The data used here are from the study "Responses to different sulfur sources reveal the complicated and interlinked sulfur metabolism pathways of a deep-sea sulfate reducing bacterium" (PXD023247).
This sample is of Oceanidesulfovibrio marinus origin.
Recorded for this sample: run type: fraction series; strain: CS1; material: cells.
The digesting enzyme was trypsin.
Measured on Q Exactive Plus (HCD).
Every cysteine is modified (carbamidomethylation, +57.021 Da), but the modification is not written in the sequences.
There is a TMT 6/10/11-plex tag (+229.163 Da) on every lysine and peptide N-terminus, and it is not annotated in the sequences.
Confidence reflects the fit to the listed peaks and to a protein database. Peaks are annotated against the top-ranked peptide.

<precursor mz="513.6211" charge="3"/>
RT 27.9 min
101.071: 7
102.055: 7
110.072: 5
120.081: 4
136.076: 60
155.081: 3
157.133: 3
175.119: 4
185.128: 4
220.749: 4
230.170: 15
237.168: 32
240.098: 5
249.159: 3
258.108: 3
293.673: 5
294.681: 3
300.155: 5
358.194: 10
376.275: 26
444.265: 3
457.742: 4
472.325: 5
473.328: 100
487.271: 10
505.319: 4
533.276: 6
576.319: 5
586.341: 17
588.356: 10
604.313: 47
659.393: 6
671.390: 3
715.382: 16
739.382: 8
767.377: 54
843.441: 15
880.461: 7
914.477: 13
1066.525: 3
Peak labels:
376.275 y1
473.328 y2
237.168 y2^2
588.356 y3
294.681 y3^2
659.393 y4
533.276 b3
604.313 b4
767.377 b5
880.461 b6
1066.525 b8
576.319 a4
739.382 a5
157.133 internal LA-CO
185.128 internal LA
300.155 internal LAD
136.076 imm(Y)
230.170 intact tag
Peptide call: DTSAYLADPK
Certainty: high, 99%
Alternative assignments: nothing close
PTMs: only the fixed ones
Elemental formula: C63[13C]8H113N13[15N]2O22
Theoretical neutral mass: 1537.8394 Da
Intensity explained: 72%
Precursor neutral mass: 1537.841 Da
Order not shown by the fragments: D1-S3